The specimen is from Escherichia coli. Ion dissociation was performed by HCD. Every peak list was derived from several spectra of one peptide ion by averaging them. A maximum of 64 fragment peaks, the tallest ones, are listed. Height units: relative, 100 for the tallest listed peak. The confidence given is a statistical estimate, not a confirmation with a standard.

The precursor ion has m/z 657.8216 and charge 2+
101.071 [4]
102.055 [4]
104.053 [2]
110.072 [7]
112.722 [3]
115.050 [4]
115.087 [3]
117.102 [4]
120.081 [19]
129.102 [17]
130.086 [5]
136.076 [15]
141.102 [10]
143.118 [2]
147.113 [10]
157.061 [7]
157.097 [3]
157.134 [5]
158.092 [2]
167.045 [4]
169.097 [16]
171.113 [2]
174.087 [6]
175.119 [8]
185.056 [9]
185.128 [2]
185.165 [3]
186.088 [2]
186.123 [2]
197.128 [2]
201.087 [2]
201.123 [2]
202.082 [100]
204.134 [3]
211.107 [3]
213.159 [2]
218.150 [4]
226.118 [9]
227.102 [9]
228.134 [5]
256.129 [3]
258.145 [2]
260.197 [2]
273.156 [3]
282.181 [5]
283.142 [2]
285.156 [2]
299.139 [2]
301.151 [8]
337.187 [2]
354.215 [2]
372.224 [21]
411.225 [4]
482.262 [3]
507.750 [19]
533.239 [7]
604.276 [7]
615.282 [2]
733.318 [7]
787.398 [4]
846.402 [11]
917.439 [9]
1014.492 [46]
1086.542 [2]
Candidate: SNVPALEAC[Carboxymethyl]PQK (prob. 99%)
Mods: carboxymethylation on C9
Formula: C55H91N15O20S
Calculated mass: 1313.6286 Da
Intensity explained: 72%
Cleavages seen: 9 of 11
Species: Escherichia coli
Residues whose order the peaks leave open: S1-N2, P10-Q11
Annotated peaks: 202.082 b2, 1014.492 y9, 372.224 y3, 507.750 y9 2+, 129.102 y1-H2O, 169.097 PA internal, 846.402 y7, 147.113 y1, 141.102 PA-CO internal, 185.056 b2-NH3, 226.118 PQ internal, 917.439 y8, 301.151 b3, 604.276 y5, 733.318 y6, 533.239 y4, 174.087 a2, 130.086 y1-NH3, 282.181 PAL internal, 157.134 AL-CO internal, 101.071 imm. Q, 411.225 PALE internal, 102.055 imm. E, 482.262 PALEA internal, 273.156 a3, 258.145 y2-NH3, 185.128 AL internal, 283.142 b3-H2O, 197.128 VP internal, 201.087 EA internal, 354.215 y3-H2O